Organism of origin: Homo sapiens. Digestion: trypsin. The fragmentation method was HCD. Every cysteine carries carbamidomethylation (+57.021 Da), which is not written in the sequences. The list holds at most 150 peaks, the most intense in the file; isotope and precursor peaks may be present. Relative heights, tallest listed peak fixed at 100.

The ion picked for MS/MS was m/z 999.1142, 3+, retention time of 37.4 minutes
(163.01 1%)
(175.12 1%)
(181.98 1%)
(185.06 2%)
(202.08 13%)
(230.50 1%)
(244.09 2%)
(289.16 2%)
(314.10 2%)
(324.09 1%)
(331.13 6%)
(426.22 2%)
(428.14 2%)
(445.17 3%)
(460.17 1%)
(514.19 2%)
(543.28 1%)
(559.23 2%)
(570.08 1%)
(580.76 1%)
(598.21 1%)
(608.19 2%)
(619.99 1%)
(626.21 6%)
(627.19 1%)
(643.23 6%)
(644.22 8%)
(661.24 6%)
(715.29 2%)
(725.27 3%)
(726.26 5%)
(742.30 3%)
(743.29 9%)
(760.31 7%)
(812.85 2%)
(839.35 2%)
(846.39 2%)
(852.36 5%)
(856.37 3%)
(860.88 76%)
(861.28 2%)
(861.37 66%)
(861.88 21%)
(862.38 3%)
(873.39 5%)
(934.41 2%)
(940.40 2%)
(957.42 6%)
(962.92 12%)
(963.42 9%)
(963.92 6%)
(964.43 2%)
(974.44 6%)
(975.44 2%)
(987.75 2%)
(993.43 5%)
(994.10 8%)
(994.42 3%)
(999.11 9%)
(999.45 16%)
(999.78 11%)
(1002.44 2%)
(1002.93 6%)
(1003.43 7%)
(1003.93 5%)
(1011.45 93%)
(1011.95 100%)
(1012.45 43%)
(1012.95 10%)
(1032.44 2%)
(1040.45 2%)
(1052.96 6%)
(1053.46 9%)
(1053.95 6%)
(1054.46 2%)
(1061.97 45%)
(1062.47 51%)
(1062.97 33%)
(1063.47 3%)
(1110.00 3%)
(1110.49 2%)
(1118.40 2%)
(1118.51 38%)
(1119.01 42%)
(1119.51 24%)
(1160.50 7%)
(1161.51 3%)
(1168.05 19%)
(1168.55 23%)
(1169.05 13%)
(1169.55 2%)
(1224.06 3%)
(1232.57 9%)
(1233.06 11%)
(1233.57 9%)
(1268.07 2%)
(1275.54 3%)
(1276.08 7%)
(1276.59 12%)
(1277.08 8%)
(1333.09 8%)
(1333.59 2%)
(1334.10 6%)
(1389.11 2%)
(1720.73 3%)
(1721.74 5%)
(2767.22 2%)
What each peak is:
| m/z | ion |
|---|---|
| 175.12 | y1 +R |
| 289.16 | y2 +N |
| 426.22 | y3 +H |
| 846.39 | y6 +QYE |
| 1032.44 | y8 +GE |
| 1160.50 | y9 +Q |
| 580.76 | y9^2 |
| 1275.54 | y10 +D |
| 1720.73 | y14 |
| 860.88 | y14^2 |
| 934.41 | y15^2 +F |
| 962.92 | y16^2 +G |
| 1011.45 | y17^2 +P |
| 1061.97 | y18^2 +T |
| 1118.51 | y19^2 +I |
| 1168.05 | y20^2 +V |
| 1232.57 | y21^2 +E |
| 1276.08 | y22^2 +S |
| 1333.09 | y23^2 +N |
| 202.08 | b2 +SN |
| 331.13 | b3 +E |
| 445.17 | b4 +N |
| 661.24 | b6 +SE |
| 760.31 | b7 +V |
| 873.39 | b8 +I |
| 974.44 | b9 +T |
| 852.36 | y14-NH3^2 |
| 1002.93 | y17-NH3^2 |
| 1052.96 | y18-H2O^2 |
| 1110.00 | y19-NH3^2 |
| 1224.06 | y21-NH3^2 |
| 1389.11 | y24-NH3^2 |
| 185.06 | b2-NH3 |
| 314.10 | b3-NH3 |
| 428.14 | b4-NH3 |
| 514.19 | b5-H2O |
| 643.23 | b6-H2O |
| 644.22 | b6-NH3 |
| 742.30 | b7-H2O |
| 743.29 | b7-NH3 |
| 856.37 | b8-NH3 |
| 957.42 | b9-NH3 |
| 1002.44 | b19-NH3^2 |
| 993.43 | prec-NH3^3 |
| 999.11 | prec^3 |
| 244.09 | NE internal |
| 460.17 | ENSE internal |
| 861.37 | y14^2 M+1 |
| 861.88 | y14^2 M+2 |
| 862.38 | y14^2 M+3 |
| 963.42 | y16^2 M+1 |
| 963.92 | y16^2 M+2 |
| 964.43 | y16^2 M+3 |
| 975.44 | b9 M+1 |
| 999.45 | prec^3 M+1 |
| 999.78 | prec^3 M+2 |
| 1003.43 | y17-NH3^2 M+1 |
| 1003.93 | y17-NH3^2 M+2 |
| 1011.95 | y17^2 M+1 |
| 1012.45 | y17^2 M+2 |
| 1012.95 | y17^2 M+3 |
| 1053.46 | y18-H2O^2 M+1 |
| 1053.95 | y18-H2O^2 M+2 |
| 1054.46 | y18-H2O^2 M+3 |
| 1062.47 | y18^2 M+1 |
| 1062.97 | y18^2 M+2 |
| 1063.47 | y18^2 M+3 |
| 1110.49 | y19-NH3^2 M+1 |
| 1119.01 | y19^2 M+1 |
| 1119.51 | y19^2 M+2 |
| 1161.51 | y9 M+1 |
| 1168.55 | y20^2 M+1 |
| 1169.05 | y20^2 M+2 |
| 1169.55 | y20^2 M+3 |
| 1233.06 | y21^2 M+1 |
| 1233.57 | y21^2 M+2 |
| 1276.59 | y22^2 M+1 |
| 1277.08 | y22^2 M+2 |
| 1333.59 | y23^2 M+1 |
| 1334.10 | y23^2 M+2 |
| 1721.74 | y14 M+1 |
Putative peptide: SNENSEVITPGFPPNHDQGEQYEHNR
Confidence: very strong
Molecular formula: C126H183N39O47 | Precursor error: +2.6 ppm | Protein's organism: Homo sapiens | Stretches of unproven order: S1-N2, P13-H16, G19-E20, Q21-E23